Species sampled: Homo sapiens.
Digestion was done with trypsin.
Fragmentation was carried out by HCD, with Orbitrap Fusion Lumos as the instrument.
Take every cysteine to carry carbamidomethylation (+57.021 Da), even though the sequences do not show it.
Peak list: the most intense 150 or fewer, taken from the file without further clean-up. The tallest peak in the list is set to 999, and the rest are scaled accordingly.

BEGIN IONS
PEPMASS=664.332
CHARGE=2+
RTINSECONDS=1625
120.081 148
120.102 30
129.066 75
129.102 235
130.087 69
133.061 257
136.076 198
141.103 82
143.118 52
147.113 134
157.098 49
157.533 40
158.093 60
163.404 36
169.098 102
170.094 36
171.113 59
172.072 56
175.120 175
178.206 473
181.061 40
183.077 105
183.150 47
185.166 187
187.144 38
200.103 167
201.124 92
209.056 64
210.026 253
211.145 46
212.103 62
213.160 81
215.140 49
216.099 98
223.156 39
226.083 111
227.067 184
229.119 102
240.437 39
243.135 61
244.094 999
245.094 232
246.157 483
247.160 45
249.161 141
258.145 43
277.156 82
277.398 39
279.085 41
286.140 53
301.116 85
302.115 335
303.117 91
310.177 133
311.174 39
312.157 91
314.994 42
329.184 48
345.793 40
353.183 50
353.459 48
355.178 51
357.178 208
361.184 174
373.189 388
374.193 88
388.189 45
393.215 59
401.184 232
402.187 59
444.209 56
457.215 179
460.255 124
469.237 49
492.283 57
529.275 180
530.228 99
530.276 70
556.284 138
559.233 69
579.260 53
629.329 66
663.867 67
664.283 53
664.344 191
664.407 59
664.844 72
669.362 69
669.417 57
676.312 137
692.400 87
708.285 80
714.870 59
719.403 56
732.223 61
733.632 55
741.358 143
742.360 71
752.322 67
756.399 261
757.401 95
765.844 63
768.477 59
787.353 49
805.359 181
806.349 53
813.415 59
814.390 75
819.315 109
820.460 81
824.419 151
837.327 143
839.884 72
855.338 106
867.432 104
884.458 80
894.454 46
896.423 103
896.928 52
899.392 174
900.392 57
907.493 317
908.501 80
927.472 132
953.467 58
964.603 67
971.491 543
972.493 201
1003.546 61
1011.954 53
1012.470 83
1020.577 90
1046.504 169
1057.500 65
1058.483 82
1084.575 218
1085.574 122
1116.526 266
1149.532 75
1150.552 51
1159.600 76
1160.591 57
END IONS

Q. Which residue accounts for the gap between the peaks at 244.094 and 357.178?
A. Gap 113.084: leucine or isoleucine (L/I), residue mass 113.084.

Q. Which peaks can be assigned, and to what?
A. 147.113 (y1) | 310.177 (y2) | 457.215 (y3) | 556.284 (y4) | 669.362 (y5) | 756.399 (y6) | 884.458 (y7) | 971.491 (y8) | 1084.575 (y9) | 244.094 (b2) | 357.178 (b3) | 444.209 (b4) | 129.102 (y1-H2O) | 130.087 (y1-NH3) | 393.215 (y3-CH4SO) | 492.283 (y4-CH4SO) | 692.400 (y6-CH4SO) | 820.460 (y7-CH4SO) | 867.432 (y7-NH3) | 907.493 (y8-CH4SO) | 1020.577 (y9-CH4SO) | 226.083 (b2-H2O) | 227.067 (b2-NH3) | 216.099 (a2) | 329.184 (a3) | 136.076 (immonium Y) | 757.401 (y6 iso1) | 908.501 (y8-CH4SO iso1) | 972.493 (y8 iso1) | 1085.574 (y9 iso1)

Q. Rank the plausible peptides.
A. DQLSQSIVM[Oxidation]YK
Posterior probability: 99%

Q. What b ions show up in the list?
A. b2, b3 and b4.

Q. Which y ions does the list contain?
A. y1, y2, y3, y4, y5, y6, y7, y8 and y9.

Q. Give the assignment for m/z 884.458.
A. m/z 884.458 is assigned as y7, that is, the last 7 residues (QSIVMYK), charge 1+.

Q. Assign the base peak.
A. That peak, m/z 244.094, is b2: the first 2 residues (DQ), charge 1+.